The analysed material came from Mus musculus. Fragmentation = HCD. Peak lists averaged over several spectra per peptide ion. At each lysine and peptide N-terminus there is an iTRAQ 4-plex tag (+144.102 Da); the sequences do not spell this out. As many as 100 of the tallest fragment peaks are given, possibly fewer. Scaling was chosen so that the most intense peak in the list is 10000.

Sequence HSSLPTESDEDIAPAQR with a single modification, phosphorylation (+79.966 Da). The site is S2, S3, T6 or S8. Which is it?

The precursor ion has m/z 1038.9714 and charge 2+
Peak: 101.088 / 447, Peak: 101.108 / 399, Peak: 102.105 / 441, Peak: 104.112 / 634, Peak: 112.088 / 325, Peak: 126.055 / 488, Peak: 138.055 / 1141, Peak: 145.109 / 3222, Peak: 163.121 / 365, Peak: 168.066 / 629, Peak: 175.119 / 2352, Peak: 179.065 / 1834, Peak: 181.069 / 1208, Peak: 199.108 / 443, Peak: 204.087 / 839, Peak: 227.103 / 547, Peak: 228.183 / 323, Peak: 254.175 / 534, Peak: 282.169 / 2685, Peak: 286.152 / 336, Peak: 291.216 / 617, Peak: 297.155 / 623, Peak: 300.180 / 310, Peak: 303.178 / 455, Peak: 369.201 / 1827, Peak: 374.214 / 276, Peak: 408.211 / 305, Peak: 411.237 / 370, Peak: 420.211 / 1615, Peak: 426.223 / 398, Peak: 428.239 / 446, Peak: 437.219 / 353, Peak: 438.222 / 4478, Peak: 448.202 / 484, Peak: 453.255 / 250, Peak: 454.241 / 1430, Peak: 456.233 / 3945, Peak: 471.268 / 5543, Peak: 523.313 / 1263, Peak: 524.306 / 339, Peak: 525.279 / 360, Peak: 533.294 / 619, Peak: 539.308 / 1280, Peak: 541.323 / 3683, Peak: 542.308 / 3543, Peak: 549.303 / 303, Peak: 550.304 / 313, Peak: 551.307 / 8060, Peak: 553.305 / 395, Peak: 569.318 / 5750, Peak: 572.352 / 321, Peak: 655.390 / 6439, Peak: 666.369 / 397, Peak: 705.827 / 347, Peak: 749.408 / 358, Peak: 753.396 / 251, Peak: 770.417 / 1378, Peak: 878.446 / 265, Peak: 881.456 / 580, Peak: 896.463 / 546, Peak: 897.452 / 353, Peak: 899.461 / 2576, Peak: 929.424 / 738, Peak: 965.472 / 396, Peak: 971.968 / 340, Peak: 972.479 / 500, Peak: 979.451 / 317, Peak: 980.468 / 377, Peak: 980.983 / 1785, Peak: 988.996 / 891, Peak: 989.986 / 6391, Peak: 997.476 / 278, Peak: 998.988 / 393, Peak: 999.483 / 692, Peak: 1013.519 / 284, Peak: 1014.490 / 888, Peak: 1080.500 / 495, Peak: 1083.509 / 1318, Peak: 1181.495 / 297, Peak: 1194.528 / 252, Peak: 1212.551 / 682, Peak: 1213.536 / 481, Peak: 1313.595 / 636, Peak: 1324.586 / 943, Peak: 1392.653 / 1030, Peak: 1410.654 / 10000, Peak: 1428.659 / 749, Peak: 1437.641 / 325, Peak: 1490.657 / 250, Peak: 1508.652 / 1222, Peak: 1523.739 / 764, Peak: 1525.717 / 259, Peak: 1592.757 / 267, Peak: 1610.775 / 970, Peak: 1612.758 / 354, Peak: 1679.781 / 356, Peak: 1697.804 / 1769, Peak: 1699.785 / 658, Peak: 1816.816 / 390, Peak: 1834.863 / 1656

The signal assigned to b7 at 896.463 and y10 at 1181.495 is compatible with S8 and not with T6. b3 at 456.233, b4 at 569.318 and b7 at 896.463 can be matched with the modification on S8, but not with it on S3. For b2 at 369.201, b3 at 456.233 and b4 at 569.318, S8 gives a match and placement on S2 gives none. The modification is assigned to S8: HSSLPTES[Phospho]DEDIAPAQR.

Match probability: 99%
Matched peaks: y1 at 175.119; y2 at 303.178; y3 at 374.214; y4 at 471.268; y5 at 542.308; y6 at 655.390; y7 at 770.417; y8 at 899.461; y9 at 1014.490; y10 at 1181.495; b1 at 282.169; b2 at 369.201; b3 at 456.233; b4 at 569.318; b5 at 666.369; b7 at 896.463; y2-NH3 at 286.152; y4-H2O at 453.255; y4-NH3 at 454.241; y5-NH3 at 525.279; y7-NH3 at 753.396; y8-H2O at 881.456; y10-H3PO4 at 1083.509; y11-H3PO4 at 1212.551; y12-H3PO4 at 1313.595; y13-H3PO4 at 1410.654; y13-H3PO4²⁺ at 705.827; y14-H3PO4 at 1523.739; y15-H3PO4 at 1610.775; y16-H3PO4 at 1697.804; b3-H2O at 438.222; b4-H2O at 551.307; b6-H2O at 749.408; b7-H2O at 878.446; b9-H3PO4 at 1080.500; b11-H3PO4 at 1324.586; a1 at 254.175; a3 at 428.239; a4 at 541.323; parent-H3PO4²⁺ at 989.986; int(PT) at 199.108; int(PAQ) at 297.155; imm R-NH3 at 112.088; tag ion at 145.109; b7 iso1 at 897.452; y11-H3PO4 iso1 at 1213.536